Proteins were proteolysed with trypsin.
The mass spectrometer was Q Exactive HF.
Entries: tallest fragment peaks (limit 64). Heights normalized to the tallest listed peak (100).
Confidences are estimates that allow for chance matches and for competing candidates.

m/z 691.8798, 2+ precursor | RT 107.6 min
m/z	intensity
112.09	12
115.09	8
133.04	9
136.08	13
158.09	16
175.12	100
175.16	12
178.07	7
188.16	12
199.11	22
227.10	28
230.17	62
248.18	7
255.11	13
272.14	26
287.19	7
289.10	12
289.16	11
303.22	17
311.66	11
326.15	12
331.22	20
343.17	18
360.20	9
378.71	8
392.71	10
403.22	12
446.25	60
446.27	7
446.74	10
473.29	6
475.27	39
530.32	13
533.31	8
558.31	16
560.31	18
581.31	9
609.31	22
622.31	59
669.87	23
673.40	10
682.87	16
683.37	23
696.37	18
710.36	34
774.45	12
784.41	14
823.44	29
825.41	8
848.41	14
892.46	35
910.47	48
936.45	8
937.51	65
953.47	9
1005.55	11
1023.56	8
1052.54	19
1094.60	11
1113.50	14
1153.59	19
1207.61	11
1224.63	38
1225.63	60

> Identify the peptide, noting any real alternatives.
- (tmt)-TDYTLSIANR (confidence 99%)

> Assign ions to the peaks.
112.09 imm. R-NH3, 136.08 imm. Y, 158.09 y1-NH3, 175.12 y1, 230.17 cleaved tag, 272.14 y2-NH3, 289.16 y2, 303.22 a1, 331.22 b1, 343.17 y3-NH3, 360.20 y3, 446.25 b2, 473.29 y4, 560.31 y5, 581.31 a3, 609.31 b3, 673.40 y6, 682.87 precursor-H2O^2, 683.37 precursor-NH3^2, 710.36 b4, 774.45 y7, 823.44 b5, 892.46 b6-H2O, 910.47 b6, 937.51 y8, 1005.55 b7-H2O, 1023.56 b7, 1052.54 y9, 1094.60 b8
Probable second peptide in the scan: (tmt)-TSGM(ox)PEIC(cam)QEYSGTLR/3 at m/z 692.00, with 446.27 y4, 475.27 b3, 533.31 y5, 622.31 b4, 696.37 y6, 825.41 y7, 848.41 b6, 953.47 y8, 1113.50 y9